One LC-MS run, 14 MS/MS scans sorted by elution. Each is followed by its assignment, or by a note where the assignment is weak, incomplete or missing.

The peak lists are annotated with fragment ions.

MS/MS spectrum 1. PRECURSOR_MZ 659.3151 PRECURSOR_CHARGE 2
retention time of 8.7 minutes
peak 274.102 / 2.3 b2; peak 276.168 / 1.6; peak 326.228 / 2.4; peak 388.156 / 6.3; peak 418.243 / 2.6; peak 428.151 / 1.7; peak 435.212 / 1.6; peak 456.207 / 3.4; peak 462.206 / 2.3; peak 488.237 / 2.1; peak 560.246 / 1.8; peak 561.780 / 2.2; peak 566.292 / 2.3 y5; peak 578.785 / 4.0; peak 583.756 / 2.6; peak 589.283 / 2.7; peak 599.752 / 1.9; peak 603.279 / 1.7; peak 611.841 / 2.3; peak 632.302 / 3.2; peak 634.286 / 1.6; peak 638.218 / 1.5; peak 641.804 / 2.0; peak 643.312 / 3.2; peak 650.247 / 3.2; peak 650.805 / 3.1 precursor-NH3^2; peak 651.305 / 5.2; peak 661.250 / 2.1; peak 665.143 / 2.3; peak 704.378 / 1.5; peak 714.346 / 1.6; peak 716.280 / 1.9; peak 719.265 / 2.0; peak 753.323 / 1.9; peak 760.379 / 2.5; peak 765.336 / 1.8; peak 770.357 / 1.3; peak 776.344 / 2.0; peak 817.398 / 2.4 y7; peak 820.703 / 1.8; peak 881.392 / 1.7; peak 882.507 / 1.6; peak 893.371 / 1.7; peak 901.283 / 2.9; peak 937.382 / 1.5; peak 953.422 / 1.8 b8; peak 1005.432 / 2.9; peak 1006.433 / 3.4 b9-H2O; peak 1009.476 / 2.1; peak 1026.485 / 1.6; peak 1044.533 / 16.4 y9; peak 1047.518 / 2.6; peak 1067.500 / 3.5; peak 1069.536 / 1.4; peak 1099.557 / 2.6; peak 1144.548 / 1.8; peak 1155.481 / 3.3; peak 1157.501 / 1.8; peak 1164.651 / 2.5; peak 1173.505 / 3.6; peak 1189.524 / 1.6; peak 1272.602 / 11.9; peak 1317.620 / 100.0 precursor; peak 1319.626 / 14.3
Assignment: (+57.02)-SENINHNSAFK
How sure: 15%
Next best: SE(+57.02)NINHNSAFK (10%)
The fragments leave the site open.
Observed mass: 1316.616 Da

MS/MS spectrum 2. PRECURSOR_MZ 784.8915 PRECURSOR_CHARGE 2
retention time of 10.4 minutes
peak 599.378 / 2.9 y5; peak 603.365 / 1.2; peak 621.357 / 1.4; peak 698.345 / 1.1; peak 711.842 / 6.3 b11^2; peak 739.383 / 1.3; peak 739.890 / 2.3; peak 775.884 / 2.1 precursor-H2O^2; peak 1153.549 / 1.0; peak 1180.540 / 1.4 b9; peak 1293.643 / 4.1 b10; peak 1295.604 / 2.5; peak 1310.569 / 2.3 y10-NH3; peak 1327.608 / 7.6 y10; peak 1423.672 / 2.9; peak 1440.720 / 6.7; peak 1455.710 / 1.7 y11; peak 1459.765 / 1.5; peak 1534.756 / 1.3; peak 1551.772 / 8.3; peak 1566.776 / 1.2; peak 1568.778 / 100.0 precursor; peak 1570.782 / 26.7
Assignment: LKEC(+57.02)C(+57.02)EKPLLEK + a sodium ion in place of a proton (+21.982 Da) (site open)
How sure: 90%
Observed mass: 1567.768 Da

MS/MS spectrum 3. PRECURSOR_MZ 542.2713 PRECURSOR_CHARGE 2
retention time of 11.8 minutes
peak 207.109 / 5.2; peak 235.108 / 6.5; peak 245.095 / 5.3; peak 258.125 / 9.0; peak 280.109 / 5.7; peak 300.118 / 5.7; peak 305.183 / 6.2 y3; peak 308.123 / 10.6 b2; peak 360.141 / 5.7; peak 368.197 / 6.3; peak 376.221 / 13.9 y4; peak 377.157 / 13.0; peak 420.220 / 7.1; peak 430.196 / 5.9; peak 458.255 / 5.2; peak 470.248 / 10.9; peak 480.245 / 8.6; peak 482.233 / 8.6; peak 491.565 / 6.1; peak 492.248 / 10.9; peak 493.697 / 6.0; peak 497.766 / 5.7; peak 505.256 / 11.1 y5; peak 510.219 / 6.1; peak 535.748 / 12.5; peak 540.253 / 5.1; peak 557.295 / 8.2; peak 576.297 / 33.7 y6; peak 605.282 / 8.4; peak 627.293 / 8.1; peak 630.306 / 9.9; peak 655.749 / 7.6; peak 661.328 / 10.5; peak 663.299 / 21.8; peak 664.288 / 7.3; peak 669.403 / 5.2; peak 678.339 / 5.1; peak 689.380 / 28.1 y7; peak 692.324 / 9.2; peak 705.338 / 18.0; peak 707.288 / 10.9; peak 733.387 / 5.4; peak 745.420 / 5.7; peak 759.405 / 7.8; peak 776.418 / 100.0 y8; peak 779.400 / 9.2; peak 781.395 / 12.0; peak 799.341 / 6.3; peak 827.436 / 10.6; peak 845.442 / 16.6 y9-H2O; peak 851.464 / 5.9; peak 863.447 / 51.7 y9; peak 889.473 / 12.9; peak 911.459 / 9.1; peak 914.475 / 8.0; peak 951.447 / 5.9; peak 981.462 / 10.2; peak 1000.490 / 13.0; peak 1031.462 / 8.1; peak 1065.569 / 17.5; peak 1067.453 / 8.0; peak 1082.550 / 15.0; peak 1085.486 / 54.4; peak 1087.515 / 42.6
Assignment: (+57.02)-YSSLAEAASK
How sure: 85%
Modified residues: carbamidomethylation on the N-terminus | Explained intensity: 33% | Bonds covered: 7 of 9 | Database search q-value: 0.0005 | Observed mass: 1082.528 Da

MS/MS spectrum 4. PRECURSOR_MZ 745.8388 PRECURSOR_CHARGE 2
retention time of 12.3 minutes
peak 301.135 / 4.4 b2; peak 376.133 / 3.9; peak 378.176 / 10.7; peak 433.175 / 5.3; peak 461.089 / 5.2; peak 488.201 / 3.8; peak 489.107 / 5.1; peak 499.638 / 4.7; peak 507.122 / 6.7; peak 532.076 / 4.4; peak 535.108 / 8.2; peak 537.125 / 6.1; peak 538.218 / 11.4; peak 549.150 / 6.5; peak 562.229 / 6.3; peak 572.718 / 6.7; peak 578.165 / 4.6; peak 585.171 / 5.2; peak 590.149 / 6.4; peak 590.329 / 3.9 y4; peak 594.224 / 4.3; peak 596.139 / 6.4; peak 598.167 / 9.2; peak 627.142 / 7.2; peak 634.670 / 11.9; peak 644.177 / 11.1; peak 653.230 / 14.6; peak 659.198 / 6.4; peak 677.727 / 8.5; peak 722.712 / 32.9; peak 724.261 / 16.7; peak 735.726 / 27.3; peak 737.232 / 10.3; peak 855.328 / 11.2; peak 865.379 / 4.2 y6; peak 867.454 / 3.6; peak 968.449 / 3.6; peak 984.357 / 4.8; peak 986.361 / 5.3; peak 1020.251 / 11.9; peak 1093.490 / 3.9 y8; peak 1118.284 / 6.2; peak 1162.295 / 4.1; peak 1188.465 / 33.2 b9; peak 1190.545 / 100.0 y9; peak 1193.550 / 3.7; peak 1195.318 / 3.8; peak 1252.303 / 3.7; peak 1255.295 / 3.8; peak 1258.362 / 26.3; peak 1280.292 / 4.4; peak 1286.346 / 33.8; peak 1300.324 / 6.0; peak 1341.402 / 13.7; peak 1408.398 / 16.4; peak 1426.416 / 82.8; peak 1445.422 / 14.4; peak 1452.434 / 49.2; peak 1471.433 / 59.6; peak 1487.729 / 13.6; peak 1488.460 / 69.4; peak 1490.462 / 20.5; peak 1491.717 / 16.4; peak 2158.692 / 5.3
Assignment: WNPEVDC(+57.02)TE(+57.02)KR
How sure: 25%
Next best: WNPEVDC(+57.02)TEK(+57.02)R (20%)
The fragments leave the site open.
Observed mass: 1489.663 Da

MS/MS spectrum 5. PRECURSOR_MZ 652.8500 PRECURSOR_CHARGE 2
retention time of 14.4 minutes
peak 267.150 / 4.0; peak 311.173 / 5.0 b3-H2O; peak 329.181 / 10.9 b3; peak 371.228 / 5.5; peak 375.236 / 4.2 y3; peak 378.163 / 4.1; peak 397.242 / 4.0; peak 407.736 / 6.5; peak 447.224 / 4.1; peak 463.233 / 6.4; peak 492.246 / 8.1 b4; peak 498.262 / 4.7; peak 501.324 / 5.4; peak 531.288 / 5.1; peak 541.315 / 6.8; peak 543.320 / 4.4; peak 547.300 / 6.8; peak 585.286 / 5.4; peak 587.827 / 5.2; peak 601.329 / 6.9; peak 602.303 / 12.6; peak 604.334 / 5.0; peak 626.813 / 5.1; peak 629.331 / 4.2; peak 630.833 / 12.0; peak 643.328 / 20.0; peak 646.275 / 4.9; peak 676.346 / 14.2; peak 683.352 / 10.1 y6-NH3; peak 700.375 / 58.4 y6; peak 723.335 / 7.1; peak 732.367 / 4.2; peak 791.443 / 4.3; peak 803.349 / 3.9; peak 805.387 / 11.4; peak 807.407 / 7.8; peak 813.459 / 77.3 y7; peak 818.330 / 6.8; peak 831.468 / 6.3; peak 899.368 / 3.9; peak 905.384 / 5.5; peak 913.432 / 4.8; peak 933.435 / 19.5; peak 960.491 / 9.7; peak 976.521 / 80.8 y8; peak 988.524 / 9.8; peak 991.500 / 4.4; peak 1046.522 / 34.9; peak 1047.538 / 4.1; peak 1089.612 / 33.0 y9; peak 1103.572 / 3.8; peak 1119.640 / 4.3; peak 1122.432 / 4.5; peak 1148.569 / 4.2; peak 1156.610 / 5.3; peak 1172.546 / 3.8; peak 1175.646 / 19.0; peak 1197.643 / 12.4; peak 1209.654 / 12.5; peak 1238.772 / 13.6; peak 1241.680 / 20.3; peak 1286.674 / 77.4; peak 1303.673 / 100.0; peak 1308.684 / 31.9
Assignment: NTLYLQT(-18.01)NSLR
How sure: 85%
Modified residues: dehydration on T7 | Explained intensity: 32% | Bonds covered: 5 of 10 | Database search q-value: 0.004 | Observed mass: 1303.685 Da

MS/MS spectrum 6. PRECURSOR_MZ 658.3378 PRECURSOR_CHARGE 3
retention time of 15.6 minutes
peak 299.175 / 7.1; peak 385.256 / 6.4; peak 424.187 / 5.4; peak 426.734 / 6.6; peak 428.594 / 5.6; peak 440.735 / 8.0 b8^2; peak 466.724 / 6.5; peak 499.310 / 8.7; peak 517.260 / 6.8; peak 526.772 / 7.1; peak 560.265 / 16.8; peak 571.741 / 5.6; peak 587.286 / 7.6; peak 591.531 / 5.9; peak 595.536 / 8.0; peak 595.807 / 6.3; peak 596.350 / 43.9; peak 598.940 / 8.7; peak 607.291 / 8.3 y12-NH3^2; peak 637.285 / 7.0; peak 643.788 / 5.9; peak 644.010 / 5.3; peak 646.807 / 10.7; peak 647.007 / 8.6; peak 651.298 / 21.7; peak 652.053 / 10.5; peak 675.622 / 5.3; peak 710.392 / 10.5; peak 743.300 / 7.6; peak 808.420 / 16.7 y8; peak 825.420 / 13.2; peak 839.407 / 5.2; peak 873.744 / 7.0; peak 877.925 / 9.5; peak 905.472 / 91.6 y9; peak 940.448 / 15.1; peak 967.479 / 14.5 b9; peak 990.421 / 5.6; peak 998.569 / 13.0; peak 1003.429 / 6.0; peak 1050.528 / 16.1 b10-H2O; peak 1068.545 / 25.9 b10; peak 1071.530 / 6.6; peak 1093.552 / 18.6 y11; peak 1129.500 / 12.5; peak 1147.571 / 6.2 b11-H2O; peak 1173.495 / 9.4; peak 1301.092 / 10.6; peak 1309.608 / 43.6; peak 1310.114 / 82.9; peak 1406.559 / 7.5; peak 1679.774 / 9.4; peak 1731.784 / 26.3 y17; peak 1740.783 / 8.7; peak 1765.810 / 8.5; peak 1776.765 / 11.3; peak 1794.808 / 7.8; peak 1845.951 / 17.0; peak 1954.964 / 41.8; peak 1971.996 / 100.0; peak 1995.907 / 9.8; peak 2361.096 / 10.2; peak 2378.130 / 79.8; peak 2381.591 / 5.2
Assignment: KLSLEGDHSTPPSAYGSVK
How sure: 85%
Modified residues: none | Explained intensity: 22% | Bonds covered: 5 of 18 | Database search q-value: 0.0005 | Observed mass: 1971.992 Da | Peptide ends: one end was not made by the enzyme

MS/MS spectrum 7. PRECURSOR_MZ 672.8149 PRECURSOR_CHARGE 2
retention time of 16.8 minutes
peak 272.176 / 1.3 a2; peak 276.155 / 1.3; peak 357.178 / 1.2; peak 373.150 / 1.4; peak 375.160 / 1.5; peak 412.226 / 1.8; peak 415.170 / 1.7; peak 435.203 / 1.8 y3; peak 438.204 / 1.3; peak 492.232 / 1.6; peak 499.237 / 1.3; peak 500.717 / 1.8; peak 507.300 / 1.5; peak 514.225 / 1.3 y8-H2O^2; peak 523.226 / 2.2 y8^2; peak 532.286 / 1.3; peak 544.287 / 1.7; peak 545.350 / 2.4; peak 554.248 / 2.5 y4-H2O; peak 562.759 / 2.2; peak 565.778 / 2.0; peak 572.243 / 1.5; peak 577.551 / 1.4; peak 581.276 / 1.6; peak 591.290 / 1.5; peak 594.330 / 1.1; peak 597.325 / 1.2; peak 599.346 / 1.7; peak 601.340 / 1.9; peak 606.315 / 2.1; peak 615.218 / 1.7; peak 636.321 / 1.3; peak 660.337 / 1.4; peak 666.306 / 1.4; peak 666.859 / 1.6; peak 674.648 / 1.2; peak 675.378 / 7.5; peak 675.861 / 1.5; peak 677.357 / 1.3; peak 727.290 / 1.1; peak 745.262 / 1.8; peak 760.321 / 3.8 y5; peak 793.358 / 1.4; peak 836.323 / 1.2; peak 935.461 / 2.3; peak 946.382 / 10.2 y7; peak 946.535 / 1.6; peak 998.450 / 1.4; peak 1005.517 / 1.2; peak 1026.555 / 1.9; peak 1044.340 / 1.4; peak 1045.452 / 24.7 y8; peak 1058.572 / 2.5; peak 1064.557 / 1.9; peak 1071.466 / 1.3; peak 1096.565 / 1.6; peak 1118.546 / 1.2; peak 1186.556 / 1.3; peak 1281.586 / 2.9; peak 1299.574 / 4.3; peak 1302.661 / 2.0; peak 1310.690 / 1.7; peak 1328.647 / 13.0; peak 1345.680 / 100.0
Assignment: WLVGEM(+57.02)HC(+57.02)QK
How sure: 30%
Next best: WLVGEMH(+57.02)C(+57.02)QK (10%)
The fragments leave the site open.
Observed mass: 1343.615 Da

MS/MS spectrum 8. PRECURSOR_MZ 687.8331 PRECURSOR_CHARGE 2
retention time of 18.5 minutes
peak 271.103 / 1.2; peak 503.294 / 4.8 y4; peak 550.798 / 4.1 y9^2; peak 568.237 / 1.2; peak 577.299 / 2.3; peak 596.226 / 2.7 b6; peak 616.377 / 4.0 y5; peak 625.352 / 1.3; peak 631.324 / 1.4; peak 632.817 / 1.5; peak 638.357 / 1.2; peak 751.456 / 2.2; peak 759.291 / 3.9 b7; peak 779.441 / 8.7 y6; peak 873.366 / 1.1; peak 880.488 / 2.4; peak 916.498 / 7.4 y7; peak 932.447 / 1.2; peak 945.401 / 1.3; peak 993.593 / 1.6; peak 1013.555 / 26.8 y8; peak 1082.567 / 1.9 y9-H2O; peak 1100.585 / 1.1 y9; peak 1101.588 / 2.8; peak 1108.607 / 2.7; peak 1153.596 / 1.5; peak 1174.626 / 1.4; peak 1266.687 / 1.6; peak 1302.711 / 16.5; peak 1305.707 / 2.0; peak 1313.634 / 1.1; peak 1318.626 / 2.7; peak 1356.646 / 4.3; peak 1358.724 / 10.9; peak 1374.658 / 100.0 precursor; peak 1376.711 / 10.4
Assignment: GGC(+57.02)SPHYILNTR
How sure: 99%
Modified residues: carbamidomethylation on C3 | Explained intensity: 68% | Bonds covered: 6 of 11 | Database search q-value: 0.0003 | Observed mass: 1373.652 Da | Peptide ends: one end was not made by the enzyme

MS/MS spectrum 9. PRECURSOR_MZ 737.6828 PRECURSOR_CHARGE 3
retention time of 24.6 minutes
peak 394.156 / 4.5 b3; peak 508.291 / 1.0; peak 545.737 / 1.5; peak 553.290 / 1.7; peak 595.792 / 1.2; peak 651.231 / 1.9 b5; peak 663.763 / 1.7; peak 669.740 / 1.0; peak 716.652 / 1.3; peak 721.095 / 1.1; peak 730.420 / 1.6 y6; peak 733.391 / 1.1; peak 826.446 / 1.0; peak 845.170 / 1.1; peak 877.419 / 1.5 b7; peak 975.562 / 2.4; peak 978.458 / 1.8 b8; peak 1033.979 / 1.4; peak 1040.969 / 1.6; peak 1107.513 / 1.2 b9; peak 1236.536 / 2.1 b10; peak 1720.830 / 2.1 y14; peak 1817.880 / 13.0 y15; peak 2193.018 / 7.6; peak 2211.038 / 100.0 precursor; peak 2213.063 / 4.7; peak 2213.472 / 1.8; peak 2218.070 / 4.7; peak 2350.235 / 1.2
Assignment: C(+39.99)IHPC(+57.02)IITEENMNKNNIK
How sure: 40%
Observed mass: 2210.027 Da

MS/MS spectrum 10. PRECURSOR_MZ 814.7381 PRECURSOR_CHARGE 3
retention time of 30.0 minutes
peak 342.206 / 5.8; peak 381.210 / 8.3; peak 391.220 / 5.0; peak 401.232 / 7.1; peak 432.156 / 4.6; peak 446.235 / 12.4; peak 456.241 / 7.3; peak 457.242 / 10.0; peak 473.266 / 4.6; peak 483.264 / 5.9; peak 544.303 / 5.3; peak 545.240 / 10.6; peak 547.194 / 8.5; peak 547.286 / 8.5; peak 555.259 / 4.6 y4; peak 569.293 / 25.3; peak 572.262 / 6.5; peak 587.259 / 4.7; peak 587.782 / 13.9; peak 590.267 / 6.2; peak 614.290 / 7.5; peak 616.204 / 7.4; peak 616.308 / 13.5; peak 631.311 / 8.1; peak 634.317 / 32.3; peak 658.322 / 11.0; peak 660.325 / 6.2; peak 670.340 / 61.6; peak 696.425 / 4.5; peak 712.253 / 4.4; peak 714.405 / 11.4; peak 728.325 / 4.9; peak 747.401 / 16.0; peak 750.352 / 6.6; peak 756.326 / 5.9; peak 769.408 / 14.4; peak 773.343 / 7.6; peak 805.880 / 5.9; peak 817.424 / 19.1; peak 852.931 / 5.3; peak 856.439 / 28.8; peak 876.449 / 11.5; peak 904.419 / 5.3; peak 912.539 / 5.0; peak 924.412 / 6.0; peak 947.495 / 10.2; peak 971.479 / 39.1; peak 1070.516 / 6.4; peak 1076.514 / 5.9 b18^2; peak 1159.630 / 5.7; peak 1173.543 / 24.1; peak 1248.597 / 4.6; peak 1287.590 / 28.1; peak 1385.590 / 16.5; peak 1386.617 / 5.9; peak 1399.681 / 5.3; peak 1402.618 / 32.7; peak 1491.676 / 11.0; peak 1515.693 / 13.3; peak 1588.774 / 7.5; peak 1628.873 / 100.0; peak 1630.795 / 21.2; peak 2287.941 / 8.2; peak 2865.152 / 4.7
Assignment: ANEQLGLTSMHTLWFREHNR at M+2
How sure: 60%
Observed mass: 2441.192 Da (M+2 peak)

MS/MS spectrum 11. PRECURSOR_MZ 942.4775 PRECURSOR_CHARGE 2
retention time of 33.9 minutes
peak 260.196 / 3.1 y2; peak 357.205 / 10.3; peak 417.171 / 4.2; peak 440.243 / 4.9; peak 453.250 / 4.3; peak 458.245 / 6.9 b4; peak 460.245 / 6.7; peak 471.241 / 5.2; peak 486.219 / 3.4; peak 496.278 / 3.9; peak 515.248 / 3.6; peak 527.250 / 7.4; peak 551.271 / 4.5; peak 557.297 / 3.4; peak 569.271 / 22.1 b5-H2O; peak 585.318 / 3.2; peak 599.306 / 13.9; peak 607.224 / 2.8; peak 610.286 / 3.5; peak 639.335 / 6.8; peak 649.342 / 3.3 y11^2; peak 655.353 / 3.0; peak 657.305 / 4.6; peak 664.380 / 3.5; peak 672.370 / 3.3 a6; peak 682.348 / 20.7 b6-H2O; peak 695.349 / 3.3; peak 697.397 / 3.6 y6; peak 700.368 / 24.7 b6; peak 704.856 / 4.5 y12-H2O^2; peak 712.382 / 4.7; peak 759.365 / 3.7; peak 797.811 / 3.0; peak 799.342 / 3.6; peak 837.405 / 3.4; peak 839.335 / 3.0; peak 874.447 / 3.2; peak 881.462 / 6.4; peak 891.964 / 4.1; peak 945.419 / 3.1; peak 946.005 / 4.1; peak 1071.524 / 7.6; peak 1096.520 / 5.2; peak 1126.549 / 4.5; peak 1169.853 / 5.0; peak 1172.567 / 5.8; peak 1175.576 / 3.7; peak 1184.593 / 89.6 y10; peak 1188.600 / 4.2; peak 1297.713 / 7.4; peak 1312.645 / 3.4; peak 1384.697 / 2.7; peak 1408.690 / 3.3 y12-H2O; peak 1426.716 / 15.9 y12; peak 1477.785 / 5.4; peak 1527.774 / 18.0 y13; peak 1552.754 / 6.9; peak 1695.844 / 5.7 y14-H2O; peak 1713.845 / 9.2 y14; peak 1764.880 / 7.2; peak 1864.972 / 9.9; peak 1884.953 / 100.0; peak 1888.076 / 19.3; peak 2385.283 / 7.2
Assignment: GIWTELPMC(+57.02)VATHQLK
How sure: 90%
Modified residues: carbamidomethylation on C9 | Explained intensity: 40% | Bonds covered: 7 of 15 | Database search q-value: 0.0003 | Observed mass: 1882.940 Da | Peptide ends: one end was not made by the enzyme

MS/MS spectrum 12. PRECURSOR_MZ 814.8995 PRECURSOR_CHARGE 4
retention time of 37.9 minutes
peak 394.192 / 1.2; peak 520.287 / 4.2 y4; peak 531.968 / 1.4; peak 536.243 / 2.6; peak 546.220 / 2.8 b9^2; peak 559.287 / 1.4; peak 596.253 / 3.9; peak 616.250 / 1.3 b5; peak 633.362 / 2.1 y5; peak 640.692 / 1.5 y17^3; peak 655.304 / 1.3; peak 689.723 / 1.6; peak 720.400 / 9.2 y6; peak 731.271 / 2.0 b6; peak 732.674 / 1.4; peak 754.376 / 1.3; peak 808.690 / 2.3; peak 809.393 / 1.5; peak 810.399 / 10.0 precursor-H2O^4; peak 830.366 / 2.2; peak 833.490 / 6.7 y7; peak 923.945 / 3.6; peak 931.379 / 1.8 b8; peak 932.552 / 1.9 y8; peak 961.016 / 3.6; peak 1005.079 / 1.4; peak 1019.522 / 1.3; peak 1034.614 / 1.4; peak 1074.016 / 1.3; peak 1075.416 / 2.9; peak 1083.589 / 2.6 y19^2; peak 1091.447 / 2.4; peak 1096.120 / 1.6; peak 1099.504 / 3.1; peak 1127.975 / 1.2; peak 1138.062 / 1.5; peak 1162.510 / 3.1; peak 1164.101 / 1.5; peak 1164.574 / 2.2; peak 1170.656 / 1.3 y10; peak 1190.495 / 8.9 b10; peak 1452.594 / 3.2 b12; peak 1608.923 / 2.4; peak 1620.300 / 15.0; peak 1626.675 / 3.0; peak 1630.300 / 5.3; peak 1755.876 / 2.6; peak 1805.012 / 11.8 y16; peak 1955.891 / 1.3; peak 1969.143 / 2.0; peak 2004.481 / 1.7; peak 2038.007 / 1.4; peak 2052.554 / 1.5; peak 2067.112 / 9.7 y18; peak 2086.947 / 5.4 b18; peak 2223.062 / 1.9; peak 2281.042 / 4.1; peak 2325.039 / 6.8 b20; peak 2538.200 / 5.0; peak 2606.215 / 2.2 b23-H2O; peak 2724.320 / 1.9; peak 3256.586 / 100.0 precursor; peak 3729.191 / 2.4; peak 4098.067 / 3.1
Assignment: SC(+57.02)RPN(+0.98)DVTC(+57.02)VFDPVHTISHTVISLPTFR
How sure: 40%
Observed mass: 3255.569 Da

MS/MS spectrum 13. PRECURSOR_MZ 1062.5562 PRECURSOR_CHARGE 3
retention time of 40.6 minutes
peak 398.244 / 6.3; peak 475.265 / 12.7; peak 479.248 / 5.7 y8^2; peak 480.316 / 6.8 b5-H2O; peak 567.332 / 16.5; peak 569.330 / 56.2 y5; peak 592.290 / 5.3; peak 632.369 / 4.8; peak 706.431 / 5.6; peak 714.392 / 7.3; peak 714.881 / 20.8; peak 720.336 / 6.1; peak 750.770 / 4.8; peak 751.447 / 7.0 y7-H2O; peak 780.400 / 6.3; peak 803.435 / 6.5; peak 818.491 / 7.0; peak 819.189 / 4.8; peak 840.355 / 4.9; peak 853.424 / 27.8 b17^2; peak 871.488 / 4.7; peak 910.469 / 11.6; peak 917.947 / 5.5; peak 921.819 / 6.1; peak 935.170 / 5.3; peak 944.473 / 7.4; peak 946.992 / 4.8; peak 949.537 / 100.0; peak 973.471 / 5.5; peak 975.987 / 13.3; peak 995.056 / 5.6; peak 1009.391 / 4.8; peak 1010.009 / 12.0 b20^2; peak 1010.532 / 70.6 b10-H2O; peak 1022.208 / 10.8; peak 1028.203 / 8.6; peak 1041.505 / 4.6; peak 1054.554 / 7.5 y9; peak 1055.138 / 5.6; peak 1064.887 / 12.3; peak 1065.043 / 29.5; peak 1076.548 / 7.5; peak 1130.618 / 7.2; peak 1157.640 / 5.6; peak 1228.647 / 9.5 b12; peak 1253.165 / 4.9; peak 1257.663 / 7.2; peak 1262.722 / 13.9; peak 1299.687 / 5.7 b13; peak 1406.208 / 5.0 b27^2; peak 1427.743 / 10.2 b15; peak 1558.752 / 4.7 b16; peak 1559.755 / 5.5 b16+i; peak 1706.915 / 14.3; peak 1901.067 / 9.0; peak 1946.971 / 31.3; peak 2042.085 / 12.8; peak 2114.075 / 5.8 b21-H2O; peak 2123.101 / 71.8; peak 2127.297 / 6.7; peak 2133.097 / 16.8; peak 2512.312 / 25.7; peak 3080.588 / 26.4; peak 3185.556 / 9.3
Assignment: AVLTIDEKGTEAAGAMFLEAIPM(+57.02)SIPPEVK
How sure: 40%
Observed mass: 3184.647 Da

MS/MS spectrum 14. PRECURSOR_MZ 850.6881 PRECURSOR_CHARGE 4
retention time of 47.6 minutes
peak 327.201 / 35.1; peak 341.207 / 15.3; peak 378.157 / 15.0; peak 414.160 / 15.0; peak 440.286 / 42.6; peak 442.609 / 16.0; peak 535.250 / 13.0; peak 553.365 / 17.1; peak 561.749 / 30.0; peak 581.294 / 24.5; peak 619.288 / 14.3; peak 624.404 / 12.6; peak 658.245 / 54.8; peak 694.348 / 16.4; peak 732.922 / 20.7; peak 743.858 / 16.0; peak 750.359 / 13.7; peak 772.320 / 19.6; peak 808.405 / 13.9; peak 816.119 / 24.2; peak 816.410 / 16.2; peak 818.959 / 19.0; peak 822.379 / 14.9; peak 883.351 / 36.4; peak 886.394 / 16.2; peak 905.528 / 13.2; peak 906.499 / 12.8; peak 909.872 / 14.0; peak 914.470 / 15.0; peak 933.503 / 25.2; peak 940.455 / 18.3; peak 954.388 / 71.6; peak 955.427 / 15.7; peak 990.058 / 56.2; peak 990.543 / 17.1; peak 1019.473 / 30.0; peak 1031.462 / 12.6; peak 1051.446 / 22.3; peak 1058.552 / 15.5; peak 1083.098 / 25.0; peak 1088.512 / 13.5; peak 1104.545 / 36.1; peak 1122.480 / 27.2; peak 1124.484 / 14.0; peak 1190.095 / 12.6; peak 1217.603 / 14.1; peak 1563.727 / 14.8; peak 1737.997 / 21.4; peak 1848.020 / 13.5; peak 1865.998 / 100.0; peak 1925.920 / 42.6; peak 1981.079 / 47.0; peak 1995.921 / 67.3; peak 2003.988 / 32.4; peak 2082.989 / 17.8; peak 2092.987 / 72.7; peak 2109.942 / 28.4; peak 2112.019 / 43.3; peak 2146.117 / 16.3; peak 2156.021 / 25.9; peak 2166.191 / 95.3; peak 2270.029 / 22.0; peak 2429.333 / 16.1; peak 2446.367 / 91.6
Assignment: no confident match
Observed mass: 3398.723 Da

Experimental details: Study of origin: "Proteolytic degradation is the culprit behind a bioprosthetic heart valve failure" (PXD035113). This one is from Homo sapiens. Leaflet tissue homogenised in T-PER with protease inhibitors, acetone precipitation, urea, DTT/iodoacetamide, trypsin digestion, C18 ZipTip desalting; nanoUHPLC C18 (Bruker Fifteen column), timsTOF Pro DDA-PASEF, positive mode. Proteins were proteolysed with trypsin.